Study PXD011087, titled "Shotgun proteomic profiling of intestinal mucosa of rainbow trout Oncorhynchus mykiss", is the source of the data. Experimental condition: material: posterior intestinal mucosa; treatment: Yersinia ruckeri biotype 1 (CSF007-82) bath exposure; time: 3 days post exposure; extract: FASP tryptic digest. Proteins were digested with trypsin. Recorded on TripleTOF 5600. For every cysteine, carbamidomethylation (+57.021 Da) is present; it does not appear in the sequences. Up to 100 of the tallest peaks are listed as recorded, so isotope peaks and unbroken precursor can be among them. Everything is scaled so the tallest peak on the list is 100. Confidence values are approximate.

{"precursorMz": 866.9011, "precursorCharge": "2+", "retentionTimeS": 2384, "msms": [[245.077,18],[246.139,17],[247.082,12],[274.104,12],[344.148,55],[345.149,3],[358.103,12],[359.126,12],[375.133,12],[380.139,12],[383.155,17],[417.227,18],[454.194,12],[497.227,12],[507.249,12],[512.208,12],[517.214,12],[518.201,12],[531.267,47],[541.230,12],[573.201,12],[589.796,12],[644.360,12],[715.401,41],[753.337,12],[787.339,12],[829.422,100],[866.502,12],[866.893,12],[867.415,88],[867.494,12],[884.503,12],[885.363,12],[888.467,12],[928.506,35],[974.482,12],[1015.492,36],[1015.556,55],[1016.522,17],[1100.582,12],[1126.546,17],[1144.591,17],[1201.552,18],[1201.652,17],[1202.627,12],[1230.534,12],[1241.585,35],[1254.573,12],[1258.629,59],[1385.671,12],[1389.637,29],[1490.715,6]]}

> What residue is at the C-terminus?
Arginine (R).

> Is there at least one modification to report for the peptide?
No, none to report.

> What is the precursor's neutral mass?
1731.788 Da = 2 × (m/z − 1.00728).

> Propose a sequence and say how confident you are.
VEDMGGESVNALNGNAR
Confidence in the match: 0.99

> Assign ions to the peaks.
- internal GES, 274.10
- b3, 344.15
- b3 M+1, 345.15
- y4, 417.23
- y5, 531.27
- y6, 644.36
- y7, 715.40
- y8, 829.42
- y9, 928.51
- y10, 1015.56
- y11-H2O, 1126.55
- y11, 1144.59
- y13-NH3, 1241.59
- y13, 1258.63
- y14, 1389.64

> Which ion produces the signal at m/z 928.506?
m/z 928.506 corresponds to y9, i.e. the last 9 residues (VNALNGNAR), charge 1+.

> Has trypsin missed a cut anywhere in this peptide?
Count: 0.